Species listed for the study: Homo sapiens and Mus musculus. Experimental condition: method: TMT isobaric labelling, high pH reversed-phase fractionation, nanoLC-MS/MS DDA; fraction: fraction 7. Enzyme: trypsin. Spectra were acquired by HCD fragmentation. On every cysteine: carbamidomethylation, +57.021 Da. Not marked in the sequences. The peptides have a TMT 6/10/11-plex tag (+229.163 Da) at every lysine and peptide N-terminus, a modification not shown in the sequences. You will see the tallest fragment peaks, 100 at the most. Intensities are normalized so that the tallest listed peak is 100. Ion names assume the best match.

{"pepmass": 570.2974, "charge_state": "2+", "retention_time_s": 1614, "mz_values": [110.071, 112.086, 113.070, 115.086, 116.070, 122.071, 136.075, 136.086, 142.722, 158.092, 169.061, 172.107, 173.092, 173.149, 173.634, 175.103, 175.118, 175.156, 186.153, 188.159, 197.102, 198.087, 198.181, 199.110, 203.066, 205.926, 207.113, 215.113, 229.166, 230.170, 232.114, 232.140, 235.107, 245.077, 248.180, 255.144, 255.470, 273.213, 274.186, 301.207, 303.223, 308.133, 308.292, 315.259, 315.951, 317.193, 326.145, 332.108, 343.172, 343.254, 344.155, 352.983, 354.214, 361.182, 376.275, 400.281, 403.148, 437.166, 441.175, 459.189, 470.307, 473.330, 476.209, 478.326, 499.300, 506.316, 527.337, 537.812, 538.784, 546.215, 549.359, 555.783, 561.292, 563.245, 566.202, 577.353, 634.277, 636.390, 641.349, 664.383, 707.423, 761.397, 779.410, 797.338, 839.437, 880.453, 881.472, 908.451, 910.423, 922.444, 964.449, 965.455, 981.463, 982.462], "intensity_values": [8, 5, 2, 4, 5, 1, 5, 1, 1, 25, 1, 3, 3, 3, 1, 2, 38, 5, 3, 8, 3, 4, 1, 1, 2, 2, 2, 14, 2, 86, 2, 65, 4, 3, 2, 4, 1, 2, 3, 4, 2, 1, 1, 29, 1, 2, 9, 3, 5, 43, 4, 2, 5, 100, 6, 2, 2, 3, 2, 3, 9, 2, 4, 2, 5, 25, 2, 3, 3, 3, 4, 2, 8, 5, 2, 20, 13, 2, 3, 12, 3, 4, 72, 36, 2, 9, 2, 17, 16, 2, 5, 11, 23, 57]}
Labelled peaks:
112.086 → R-17 immonium
136.075 → Y immonium
158.092 → y(1)-17
175.118 → y(1)
203.066 → int(SD)
207.113 → int(YA-28)
215.113 → y(2)-17
230.170 → intact tag
232.140 → y(2)
235.107 → int(YA)
245.077 → int(DE)
315.259 → a(1)
332.108 → int(SDE)
343.172 → y(3)-18
343.254 → b(1)
344.155 → y(3)-17
361.182 → y(3)
403.148 → int(ASDE)
437.166 → int(YASD)
476.209 → y(4)
478.326 → a(2)
506.316 → b(2)
546.215 → y(5)-17
549.359 → a(3)
561.292 → precursor-18^2
563.245 → y(5)
577.353 → b(3)
634.277 → y(6)
636.390 → a(4)
664.383 → b(4)
761.397 → b(5)-18
779.410 → b(5)
797.338 → y(7)
880.453 → a(6)
908.451 → b(6)
Suggested sequence: IYASDEGR
Est. probability: 99%
Lower-ranked matches: -
PTMs: only the fixed ones; Formula: C46[13C]4H79N12[15N]O17; Calculated mass: 1138.5821 Da; Error: -1.7 ppm; Intensity explained: 71%; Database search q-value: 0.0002; Measured neutral mass: 1138.580 Da; Order taken from the database: none